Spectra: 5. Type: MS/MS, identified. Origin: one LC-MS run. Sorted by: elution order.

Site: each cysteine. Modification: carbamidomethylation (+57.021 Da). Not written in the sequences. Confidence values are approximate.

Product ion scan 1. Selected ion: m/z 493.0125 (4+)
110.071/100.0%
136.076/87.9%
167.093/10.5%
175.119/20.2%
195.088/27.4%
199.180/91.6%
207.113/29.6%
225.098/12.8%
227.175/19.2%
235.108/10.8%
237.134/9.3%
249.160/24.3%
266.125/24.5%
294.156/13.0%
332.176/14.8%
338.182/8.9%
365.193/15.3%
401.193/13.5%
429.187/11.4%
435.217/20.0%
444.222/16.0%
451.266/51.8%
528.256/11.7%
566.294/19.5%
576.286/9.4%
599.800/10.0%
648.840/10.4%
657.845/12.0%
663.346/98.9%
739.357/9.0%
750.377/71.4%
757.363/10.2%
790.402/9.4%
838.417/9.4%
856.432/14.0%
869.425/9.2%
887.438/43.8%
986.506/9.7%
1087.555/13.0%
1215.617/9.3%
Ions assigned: y1 +R = 175.119 | y2 +Y = 338.182 | y3 +I = 451.266 | y4 +D = 566.294 | y5 +P = 663.346 | y5++ = 332.176 | y6 +S = 750.377 | y7 +H = 887.438 | y7++ = 444.222 | y8 +V = 986.506 | y9 +T = 1087.555 | y10 +Q = 1215.617 | y11++ +V = 657.845 | y14++ +AGH = 790.402 | b2 +LL = 227.175 | y7-H2O = 869.425 | y7-H2O++ = 435.217 | y10-NH3++ = 599.800 | y11-H2O++ = 648.840 | a2 = 199.180 | int GH-CO = 167.093 | int GH = 195.088 | int YA-CO = 207.113 | int HS = 225.098 | int YA = 235.108 | int HV = 237.134 | int AGH = 266.125 | int GHV = 294.156 | int HVQ = 365.193 | int YAGH = 429.187 | imm(H) = 110.071 | imm(Y) = 136.076
ID: LLYAGHVQTVHSPDIYR (99%)
Stretches of unproven order: A4-H6

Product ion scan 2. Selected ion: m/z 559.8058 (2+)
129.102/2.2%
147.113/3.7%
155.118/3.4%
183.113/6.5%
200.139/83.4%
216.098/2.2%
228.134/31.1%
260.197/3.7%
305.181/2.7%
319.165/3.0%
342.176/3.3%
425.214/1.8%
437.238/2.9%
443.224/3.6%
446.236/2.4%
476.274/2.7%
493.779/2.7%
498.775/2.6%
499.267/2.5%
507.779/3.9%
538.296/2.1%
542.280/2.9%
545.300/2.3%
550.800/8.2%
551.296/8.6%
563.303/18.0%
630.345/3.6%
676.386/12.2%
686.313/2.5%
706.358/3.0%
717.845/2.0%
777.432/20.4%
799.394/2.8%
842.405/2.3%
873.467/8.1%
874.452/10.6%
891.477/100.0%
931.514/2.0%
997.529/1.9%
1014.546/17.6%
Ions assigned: y1 +K = 147.113 | y2 +L = 260.197 | y4 +SE = 476.274 | y5 +S = 563.303 | y6 +I = 676.386 | y7 +T = 777.432 | y8 +N = 891.477 | b2 +NI = 228.134 | b3 +N = 342.176 | b4 +T = 443.224 | y1-H2O = 129.102 | y8-H2O = 873.467 | y8-NH3 = 874.452 | y8-H2O++ = 437.238 | y9-H2O++ = 493.779 | b4-H2O = 425.214 | b5-H2O = 538.296 | a2 = 200.139 | prec-H2O++ = 550.800 | prec-NH3++ = 551.296 | int NT = 216.098
ID: NINTISSELK (99%)
Stretches of unproven order: N1-I2, S7-E8

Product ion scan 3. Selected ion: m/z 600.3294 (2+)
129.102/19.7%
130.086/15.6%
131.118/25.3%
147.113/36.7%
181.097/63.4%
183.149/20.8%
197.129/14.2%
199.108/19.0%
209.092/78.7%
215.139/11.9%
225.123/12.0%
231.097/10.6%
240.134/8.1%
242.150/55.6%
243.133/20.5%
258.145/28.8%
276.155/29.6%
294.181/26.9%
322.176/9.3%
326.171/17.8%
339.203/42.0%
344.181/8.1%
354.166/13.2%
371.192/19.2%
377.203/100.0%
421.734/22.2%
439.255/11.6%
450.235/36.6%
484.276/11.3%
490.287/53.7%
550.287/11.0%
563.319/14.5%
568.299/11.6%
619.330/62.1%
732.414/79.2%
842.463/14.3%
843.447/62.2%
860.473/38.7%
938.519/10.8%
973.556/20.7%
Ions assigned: y1 +K = 147.113 | y2 +E = 276.155 | y3 +T = 377.203 | y4 +I = 490.287 | y5 +E = 619.330 | y6 +L = 732.414 | y7 +Q = 860.473 | y8 +I = 973.556 | y1-H2O = 129.102 | y1-NH3 = 130.086 | y2-H2O = 258.145 | y7-H2O = 842.463 | y7-NH3 = 843.447 | y7-H2O++ = 421.734 | b2-H2O = 209.092 | b3-H2O = 322.176 | b4-H2O = 450.235 | b5-H2O = 563.319 | a2 = 199.108 | int IT-H2O = 197.129 | int IT = 215.139 | int LE-H2O = 225.123 | int TE = 231.097 | int IQ = 242.150 | int LE = 243.133 | int EIT-H2O = 326.171 | int PIQ = 339.203 | int EIT = 344.181 | int QLE = 371.192 | int IQLE = 484.276
ID: EPIQLEITEK (99%)
Stretches of unproven order: E1-P2

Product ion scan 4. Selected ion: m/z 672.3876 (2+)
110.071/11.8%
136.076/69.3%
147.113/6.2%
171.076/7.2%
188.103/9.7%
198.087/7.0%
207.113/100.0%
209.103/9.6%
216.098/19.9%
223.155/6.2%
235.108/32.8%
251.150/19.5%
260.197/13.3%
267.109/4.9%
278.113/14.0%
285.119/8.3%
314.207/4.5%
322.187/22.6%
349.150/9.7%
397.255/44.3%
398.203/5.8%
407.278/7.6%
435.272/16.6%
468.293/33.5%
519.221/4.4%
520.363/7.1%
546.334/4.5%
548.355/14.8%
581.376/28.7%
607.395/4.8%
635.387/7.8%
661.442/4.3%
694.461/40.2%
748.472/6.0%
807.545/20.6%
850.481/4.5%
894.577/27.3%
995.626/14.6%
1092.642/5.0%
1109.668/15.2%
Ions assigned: y1 +K = 147.113 | y2 +L = 260.197 | y3 +H = 397.255 | y4 +A = 468.293 | y5 +L = 581.376 | y6 +L = 694.461 | y7 +I = 807.545 | y8 +S = 894.577 | y9 +T = 995.626 | y10 +N = 1109.668 | b2 +AY = 235.108 | b3 +N = 349.150 | y10-NH3 = 1092.642 | y10-H2O++ = 546.334 | b5-H2O = 519.221 | a2 = 207.113 | int NT-CO = 188.103 | int NT-H2O = 198.087 | int AH = 209.103 | int NT = 216.098 | int HL-CO = 223.155 | int HL = 251.150 | int YN = 278.113 | int SIL = 314.207 | int LAH = 322.187 | int LLAH = 435.272 | imm(H) = 110.071 | imm(Y) = 136.076
ID: AYNTSILLAHLK (99%)
Stretches of unproven order: A1-Y2

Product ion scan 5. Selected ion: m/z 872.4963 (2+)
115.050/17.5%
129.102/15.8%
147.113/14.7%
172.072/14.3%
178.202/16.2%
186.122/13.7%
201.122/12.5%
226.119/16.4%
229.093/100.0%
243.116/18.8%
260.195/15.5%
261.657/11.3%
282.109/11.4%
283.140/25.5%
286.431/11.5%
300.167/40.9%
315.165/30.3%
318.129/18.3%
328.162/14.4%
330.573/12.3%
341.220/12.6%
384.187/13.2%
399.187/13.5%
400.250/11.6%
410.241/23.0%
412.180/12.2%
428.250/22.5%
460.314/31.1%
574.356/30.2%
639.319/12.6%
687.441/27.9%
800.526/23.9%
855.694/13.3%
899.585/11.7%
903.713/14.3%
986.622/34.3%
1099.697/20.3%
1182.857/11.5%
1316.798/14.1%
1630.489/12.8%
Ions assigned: y1 +K = 147.113 | y2 +I = 260.195 | y4 +SL = 460.314 | y5 +N = 574.356 | y6 +I = 687.441 | y7 +L = 800.526 | y8 +V = 899.585 | y9 +S = 986.622 | y10 +I = 1099.697 | b2 +GG = 115.050 | b3 +N = 229.093 | b4 +V = 328.162 | y1-H2O = 129.102 | b5-NH3 = 412.180 | a4 = 300.167 | int GN = 172.072 | int VT = 201.122 | int NVT = 315.165 | int TTD = 318.129 | int LIN = 341.220 | int LINS = 428.250
ID: GGNVTTDISVLINSLIK (99%)
Stretches of unproven order: T5-D7, S14-L15

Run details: Sample conditions: run type: standard. Dissociation method: HCD. Source: synthetic peptides.